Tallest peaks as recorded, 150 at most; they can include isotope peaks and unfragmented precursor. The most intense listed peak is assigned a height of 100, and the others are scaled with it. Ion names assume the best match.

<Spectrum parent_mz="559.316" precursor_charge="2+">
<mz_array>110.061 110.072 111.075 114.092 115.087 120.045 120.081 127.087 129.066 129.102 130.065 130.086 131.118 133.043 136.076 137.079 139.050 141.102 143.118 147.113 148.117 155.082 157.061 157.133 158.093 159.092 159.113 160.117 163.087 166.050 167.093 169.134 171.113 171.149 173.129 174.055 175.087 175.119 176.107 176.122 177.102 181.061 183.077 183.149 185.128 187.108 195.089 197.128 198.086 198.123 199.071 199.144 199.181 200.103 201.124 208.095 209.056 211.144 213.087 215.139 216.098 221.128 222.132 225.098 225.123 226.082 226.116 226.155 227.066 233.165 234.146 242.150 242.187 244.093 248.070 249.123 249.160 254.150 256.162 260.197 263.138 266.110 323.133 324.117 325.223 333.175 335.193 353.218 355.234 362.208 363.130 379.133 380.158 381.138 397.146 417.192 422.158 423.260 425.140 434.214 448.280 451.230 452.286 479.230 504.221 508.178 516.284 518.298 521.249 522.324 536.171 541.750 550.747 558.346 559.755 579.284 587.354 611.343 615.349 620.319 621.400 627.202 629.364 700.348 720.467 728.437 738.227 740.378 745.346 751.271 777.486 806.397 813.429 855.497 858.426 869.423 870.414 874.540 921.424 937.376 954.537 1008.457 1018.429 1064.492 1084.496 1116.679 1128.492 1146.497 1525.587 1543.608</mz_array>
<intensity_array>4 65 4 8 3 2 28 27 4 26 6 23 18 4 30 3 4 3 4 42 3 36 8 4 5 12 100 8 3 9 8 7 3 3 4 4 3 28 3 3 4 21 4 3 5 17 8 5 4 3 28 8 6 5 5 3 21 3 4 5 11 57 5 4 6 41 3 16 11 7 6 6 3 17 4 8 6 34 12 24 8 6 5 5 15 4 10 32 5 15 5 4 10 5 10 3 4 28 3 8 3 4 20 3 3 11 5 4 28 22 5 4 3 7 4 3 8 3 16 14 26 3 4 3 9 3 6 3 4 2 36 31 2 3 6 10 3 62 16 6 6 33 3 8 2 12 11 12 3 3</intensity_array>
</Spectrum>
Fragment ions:
147.11: y_1 +K
260.20: y_2 +L
423.26: y_3 +Y
522.32: y_4 +V
621.40: y_5 +V
720.47: y_6 +V
777.49: y_7 +G
874.54: y_8 +P
244.09: b_2 +EN
129.10: y_1-H2O
130.09: y_1-NH3
242.19: y_2-H2O
226.08: b_2-H2O
227.07: b_2-NH3
323.13: b_3-H2O
324.12: b_3-NH3
380.16: b_4-H2O
381.14: b_4-NH3
479.23: b_5-H2O
216.10: a_2
254.15: int PGV
353.22: int PGVV
355.23: int GVVV
362.21: int VVY
452.29: int PGVVV
615.35: int PGVVVY
136.08: imm. Y
137.08: imm. Y isotope
148.12: y_1 isotope
Hits: {"ENPGVVVYLK": "99%"}
Intensity explained: 33%; Backbone bonds with an ion: 8 of 9; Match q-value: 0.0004; Neutral mass: 1116.617 Da; Order not fixed by the main ion series: E1-N2

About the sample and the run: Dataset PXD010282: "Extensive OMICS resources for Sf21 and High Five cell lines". Species listed for the study: Spodoptera frugiperda and Trichoplusia ni. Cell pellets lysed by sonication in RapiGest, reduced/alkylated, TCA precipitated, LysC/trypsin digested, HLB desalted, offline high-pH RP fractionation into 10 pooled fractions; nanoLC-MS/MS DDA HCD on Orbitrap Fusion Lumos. Cleaved with trypsin. Note that fragments of known charge are reported as if singly charged.